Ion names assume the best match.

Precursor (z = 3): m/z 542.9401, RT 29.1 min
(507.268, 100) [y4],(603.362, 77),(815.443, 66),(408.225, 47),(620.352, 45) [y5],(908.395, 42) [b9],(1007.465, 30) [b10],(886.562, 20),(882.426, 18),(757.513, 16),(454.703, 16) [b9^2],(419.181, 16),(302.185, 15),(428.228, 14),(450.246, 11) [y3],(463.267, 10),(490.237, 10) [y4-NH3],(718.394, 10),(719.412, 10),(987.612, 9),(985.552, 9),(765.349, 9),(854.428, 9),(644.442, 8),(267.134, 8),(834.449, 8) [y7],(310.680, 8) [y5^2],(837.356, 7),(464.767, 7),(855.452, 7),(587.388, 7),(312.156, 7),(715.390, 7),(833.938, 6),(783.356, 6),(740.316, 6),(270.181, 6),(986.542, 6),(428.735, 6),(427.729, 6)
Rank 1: APGLHDMADVLGFQR
Assignment confidence: 90%
Mods: none
Precursor mass error: +0.0 ppm
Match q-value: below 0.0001
Protein match: 4-hydroxy-tetrahydrodipicolinate reductase (dapB, Q1CZV9)
Neutral mass: 1625.798 Da
Further peaks fit a co-eluting peptide: VGLPDPAFIR, 2+, precursor 542.81. Ions: 270.181 [b3], 603.362 [y5], 718.394 [y6], 815.443 [y7], 985.552 [y9]

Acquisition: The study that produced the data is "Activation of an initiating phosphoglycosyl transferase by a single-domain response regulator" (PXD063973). The biological material was derived from Myxococcus xanthus DK 1622. Sample conditions: strain: DK1622 background; material: cells. Protein digestion was performed with trypsin. The instrument in this experiment was Orbitrap Exploris 480; ions were fragmented by HCD.